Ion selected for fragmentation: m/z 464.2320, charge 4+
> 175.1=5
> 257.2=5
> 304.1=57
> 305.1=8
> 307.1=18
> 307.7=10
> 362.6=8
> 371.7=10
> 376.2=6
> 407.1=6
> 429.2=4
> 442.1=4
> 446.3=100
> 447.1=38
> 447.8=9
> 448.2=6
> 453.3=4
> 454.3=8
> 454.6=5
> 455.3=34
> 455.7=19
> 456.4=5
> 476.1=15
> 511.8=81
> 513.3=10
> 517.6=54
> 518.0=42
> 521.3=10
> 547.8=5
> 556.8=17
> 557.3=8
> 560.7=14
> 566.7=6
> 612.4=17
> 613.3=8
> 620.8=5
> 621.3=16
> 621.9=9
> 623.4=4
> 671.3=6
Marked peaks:
| m/z | ion |
|---|---|
| 175.1 | y1 |
| 304.1 | y2 |
| 476.1 | y4 |
| 307.1 | y5²⁺ |
| 620.8 | y11²⁺ |
| 671.3 | y12²⁺ |
| 376.2 | b1 |
| 513.3 | b2 |
| 257.2 | b2²⁺ |
| 517.6 | b12³⁺ |
| 560.7 | b13³⁺ |
| 521.3 | y9²⁺ or b7²⁺ |
| 556.8 | y10²⁺ or b8²⁺ |
Putative peptide: [+304.2071]-AHTQADLAEHGDER (99%)
Modified residues: a TMTpro tag on the N-terminus; Molecular formula: C70[13C]7H121N23[15N]2O28; Calculated monoisotopic mass: 1852.8988 Da; Precursor error: +0.0 ppm; Share of listed intensity explained: 32%; Bond coverage: 7 of 13; Protein: CobN component of cobalt chelatase involved in B12 biosynthesis (KY5_6081c, A0A291QHA5); Protein's organism: Streptomyces formicae; Stretches of unproven order: Q4-E9, G11-D12

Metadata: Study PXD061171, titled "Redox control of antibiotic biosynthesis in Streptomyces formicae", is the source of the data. Sample: Streptomyces formicae. Experimental condition: material: whole-cell biomass; medium: SFM agar; time: 5 days growth. Peptides were generated by digestion with trypsin. Measured on Orbitrap Eclipse (CID). Fragment tolerance: 0.5 m/z.